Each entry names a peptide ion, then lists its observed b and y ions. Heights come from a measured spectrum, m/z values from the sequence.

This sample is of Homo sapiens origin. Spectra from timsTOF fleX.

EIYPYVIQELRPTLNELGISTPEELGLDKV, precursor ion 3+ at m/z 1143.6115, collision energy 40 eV
[1013.041] 100 = y19²⁺
[1100.583] 91 = y10
[999.536] 77 = y9
[1121.609] 71 = b19²⁺
[1165.126] 71 = b20²⁺
[1036.557] 67 = b17²⁺
[915.493] 60 = b15²⁺
[1135.567] 46 = b9
[1091.092] 42 = y20²⁺
[1248.651] 41 = b10
[857.449] 40 = y16²⁺
[1065.068] 21 = b18²⁺
[1187.615] 12 = y11
[1006.524] 10 = b8
[878.466] 9 = b7
[980.015] 9 = b16²⁺

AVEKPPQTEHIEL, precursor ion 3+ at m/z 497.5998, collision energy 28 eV
[1063.542] 100 = y9
[980.505] 89 = b9
[966.489] 62 = y8
[1191.637] 48 = y10
[869.436] 36 = y7
[710.378] 18 = y12²⁺
[741.378] 18 = y6

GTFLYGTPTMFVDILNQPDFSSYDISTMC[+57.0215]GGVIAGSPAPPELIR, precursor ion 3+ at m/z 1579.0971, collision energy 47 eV
[1069.502] 100 = b10
[938.462] 95 = b9
[892.525] 70 = y8
[1107.616] 64 = y11
[979.557] 17 = y9
[1036.579] 16 = y10

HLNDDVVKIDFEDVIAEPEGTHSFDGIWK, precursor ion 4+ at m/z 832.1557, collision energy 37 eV
[1025.510] 100 = b18²⁺
[1015.479] 95 = y18²⁺
[1089.013] 89 = y19²⁺
[1147.553] 88 = y10
[912.462] 78 = b16²⁺
[1090.031] 69 = b19²⁺
[976.984] 50 = b17²⁺
[950.957] 45 = y17²⁺
[595.247] 42 = b5
[989.484] 33 = y8
[921.479] 17 = b8
[1090.532] 17 = y9

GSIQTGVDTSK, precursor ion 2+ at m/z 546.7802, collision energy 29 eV
[948.500] 100 = y9
[946.448] 73 = b10
[859.416] 68 = b9
[1035.532] 39 = y10
[835.416] 12 = y8

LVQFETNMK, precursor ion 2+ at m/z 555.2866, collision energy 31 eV
[996.482] 100 = y8
[897.413] 69 = y7
[622.286] 53 = y5
[769.355] 45 = y6
[832.420] 42 = b7